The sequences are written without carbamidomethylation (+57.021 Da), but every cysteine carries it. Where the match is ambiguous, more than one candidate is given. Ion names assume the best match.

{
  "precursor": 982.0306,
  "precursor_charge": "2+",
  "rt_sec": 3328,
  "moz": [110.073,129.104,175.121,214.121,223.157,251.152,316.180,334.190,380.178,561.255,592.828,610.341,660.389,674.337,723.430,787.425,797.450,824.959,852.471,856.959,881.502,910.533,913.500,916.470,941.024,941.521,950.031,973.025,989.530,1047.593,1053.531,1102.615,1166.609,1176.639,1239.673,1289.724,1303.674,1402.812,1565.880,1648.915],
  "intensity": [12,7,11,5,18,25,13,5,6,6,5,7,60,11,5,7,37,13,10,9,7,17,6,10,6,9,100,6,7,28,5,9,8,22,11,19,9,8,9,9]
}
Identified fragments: 175.121 (y1), 660.389 (y5), 797.450 (y6), 910.533 (y7), 1047.593 (y8), 1176.639 (y9), 1289.724 (y10), 1402.812 (y11), 1565.880 (y12), 856.959 (y13^2+), 913.500 (y14^2+), 251.152 (b2), 561.255 (b4), 674.337 (b5), 787.425 (b6), 916.470 (b7), 1053.531 (b8), 1166.609 (b9), 1303.674 (b10), 1648.915 (y13-64), 824.959 (y13-64^2+), 881.502 (y14-64^2+), 334.190 (b3-64), 380.178 (b3-18), 610.341 (b5-64), 723.430 (b6-64), 852.471 (b7-64), 989.530 (b8-64), 1102.615 (b9-64), 1239.673 (b10-64), 223.157 (a2), 950.031 (precursor-64^2+), 973.025 (precursor-18^2+), 110.073 (imm(H))
Suggested sequence: HLM(ox)YLLEHLHPFLQR
Assignment confidence: 99%
Mods: oxidation on M3
Molecular formula: C92H139N25O21S
Monoisotopic mass: 1962.0298 Da
Share of listed intensity explained: 92%
From protein: Beta-1,4-galactosyltransferase 4 (B4GALT4, O60513)
Residues: 136-150
Species: Homo sapiens
Neutral mass: 1962.047 Da
Order taken from the database: P11-Q14

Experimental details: Sample organism: Homo sapiens. Digestion was done with trypsin. Spectra were acquired by HCD fragmentation.